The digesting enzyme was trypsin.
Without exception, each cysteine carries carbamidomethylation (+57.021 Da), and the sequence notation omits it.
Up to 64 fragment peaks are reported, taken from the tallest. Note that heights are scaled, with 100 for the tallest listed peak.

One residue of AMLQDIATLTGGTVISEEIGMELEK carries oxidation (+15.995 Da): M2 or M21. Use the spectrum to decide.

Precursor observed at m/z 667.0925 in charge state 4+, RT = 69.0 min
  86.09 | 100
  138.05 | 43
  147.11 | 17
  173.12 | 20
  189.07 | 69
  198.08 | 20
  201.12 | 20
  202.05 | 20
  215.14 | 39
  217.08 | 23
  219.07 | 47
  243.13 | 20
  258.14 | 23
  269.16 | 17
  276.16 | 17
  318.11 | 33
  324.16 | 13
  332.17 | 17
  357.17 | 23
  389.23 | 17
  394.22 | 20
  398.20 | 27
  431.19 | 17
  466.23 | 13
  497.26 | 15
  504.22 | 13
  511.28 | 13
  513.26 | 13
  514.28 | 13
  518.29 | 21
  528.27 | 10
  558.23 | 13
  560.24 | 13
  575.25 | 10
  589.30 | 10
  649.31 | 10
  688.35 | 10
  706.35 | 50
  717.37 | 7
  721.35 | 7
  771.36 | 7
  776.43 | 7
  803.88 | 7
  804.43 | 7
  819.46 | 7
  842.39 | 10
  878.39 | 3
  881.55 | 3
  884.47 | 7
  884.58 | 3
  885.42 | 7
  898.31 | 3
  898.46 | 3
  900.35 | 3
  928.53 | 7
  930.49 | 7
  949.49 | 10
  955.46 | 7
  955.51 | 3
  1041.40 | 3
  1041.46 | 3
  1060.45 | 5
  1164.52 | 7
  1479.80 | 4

The modification is placed on M2, which gives AM[Oxidation]LQDIATLTGGTVISEEIGMELEK. Evidence: b2 at 219.07, b3 at 332.17 and y6 at 706.35. Fits M2. Does not fit M21.

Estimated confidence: firm
Assignments: 147.11 y1, 276.16 y2, 389.23 y3, 518.29 y4, 649.31 y5, 706.35 y6, 819.46 y7, 1164.52 y10, 219.07 b2, 332.17 b3, 575.25 b5, 688.35 b6, 258.14 y2-H2O, 930.49 y8-H2O, 466.23 y8-NH3(2+), 1060.45 y9-NH3, 558.23 b5-NH3, 842.39 b8-H2O, 955.51 b9-H2O, 318.11 internal GME, 504.22 internal M[Oxidation]LQD